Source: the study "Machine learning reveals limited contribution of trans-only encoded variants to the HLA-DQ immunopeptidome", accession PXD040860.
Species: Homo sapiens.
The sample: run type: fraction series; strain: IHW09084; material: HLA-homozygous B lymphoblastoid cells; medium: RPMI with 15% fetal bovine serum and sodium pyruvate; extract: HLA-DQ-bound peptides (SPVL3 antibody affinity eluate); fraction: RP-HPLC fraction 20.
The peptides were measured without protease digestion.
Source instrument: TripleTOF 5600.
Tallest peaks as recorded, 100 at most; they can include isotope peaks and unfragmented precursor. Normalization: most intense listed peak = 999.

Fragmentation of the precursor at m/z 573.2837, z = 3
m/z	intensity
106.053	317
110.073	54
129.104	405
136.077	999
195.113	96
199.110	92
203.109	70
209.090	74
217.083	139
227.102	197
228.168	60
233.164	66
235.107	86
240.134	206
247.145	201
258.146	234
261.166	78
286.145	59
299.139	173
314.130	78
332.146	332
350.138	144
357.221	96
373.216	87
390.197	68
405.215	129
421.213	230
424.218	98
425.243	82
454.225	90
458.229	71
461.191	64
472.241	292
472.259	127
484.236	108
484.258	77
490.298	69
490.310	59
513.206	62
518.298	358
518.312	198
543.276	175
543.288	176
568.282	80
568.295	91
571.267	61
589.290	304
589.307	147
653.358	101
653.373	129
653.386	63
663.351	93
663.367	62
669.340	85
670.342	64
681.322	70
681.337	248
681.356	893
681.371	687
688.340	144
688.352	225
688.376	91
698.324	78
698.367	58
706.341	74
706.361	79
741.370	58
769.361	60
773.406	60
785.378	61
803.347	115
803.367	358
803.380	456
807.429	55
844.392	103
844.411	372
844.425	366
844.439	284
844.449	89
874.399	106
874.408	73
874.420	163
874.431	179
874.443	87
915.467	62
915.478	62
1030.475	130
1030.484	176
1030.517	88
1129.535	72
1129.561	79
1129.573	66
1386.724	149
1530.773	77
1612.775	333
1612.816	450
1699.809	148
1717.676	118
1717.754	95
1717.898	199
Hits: {"KEFIYYADVKEPES": "99%"}
Chemical formula: C80H116N16O26; Precursor mass error: +2.7 ppm; Share of listed intensity explained: 41%; Protein match: Ras-related protein Rab-9A (RAB9A, P51151); Position in protein: 103-116; Neutral mass: 1716.829 Da; Residues whose order the peaks leave open: K1-E2, P12-E13
Assignments: 332.146: y(3), 461.191: y(4), 589.290: y(5), 688.352: y(6), 803.380: y(7), 874.420: y(8), 258.146: b(2), 405.215: b(3), 203.109: b(3) 2+, 518.298: b(4), 681.356: b(5), 844.425: b(6), 915.467: b(7), 458.229: b(7) 2+, 1030.484: b(8), 1129.561: b(9), 1386.724: b(11), 1612.775: b(13), 217.083: y(2)-H2O, 314.130: y(3)-H2O, 571.267: y(5)-H2O, 286.145: y(5)-H2O 2+, 785.378: y(7)-H2O, 240.134: b(2)-H2O, 663.351: b(5)-H2O, 350.138: internal-YAD, 472.241: internal-DVKE, 136.077: immonium Y